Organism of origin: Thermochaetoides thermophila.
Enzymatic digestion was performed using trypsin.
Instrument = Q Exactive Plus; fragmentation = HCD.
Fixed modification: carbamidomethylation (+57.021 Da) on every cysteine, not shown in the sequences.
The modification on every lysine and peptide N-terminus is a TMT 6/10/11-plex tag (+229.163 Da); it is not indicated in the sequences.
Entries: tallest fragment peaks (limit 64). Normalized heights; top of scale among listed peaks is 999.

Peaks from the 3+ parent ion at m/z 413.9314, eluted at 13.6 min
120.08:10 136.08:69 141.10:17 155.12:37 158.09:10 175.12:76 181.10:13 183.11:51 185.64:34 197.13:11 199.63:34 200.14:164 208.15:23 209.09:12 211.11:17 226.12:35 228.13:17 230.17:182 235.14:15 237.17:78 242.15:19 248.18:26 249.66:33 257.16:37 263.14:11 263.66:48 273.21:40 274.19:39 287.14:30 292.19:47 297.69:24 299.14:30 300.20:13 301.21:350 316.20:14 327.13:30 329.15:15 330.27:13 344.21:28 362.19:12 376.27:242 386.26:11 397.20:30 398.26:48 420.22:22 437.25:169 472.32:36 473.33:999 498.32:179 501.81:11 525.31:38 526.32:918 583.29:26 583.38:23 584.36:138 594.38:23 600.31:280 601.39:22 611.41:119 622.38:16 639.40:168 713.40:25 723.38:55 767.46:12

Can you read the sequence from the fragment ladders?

The neutral mass of the precursor (m/z 413.9314, 3+) is 1238.772 Da.

With water plus a proton (19.018) as the starting point, the y ladder from the C-terminus reads:
y1 376.27: +357.25 = K(+229.16)
y2 473.33: +97.06 = P
y3 601.39: +128.06 = Q
Subtract the last y ion from the whole peptide (MH+): 638.39 = an open gap

b series, N-terminal residue first, counted from a proton (1.007):
b1 301.21: +300.20 = A with the terminal +229.16
b2 398.26: +97.05 = P
b3 526.32: +128.06 = Q
b4 639.40: +113.08 = L/I
b5 767.46: +128.06 = Q
Final b -> MH+ less water: 454.31 = a gap consistent with K(+229.16) + P

We match the spectrum to APQIQPK, calculated mass 1238.775 Da. The mass differences alone cannot distinguish L from I.

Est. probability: 99%
Identified fragments: int. PQ 226.12; whole tag 230.17; y2(2+) 237.17; int. QI 242.15; a1 273.21; b1 301.21; y1 376.27; b2 398.26; y2 473.33; a3 498.32; b3 526.32; y3-18 583.38; y3-17 584.36; y3 601.39; a4 611.41; b4-17 622.38; b4 639.40; b5 767.46